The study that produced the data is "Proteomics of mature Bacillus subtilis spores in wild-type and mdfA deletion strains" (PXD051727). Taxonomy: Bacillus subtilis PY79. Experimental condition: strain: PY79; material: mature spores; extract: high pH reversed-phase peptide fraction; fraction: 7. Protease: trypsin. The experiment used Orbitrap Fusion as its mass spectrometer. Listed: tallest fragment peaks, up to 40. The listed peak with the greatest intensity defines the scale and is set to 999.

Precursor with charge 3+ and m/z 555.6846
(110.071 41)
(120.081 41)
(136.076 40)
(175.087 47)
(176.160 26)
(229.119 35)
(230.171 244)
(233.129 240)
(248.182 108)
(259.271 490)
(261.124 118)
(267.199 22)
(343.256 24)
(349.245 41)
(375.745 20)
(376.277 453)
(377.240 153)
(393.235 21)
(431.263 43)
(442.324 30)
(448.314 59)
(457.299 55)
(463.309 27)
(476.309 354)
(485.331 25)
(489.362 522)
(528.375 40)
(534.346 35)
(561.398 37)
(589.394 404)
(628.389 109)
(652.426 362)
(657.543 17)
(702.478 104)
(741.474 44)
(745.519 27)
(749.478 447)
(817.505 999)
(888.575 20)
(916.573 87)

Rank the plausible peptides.
* (tmt)-FVIIDVPYIK(tmt) [99%]

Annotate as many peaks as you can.
F immonium 120.081
Y immonium 136.076
internal ID 229.119
intact tag 230.171
internal PY-28 233.129
internal PY 261.124
a1 349.245
y1 376.277
b1 377.240
a2 448.314
b2 476.309
y2 489.362
a3 561.398
b3 589.394
y3 652.426
b4 702.478
y4 749.478
b5 817.505
a6 888.575
b6 916.573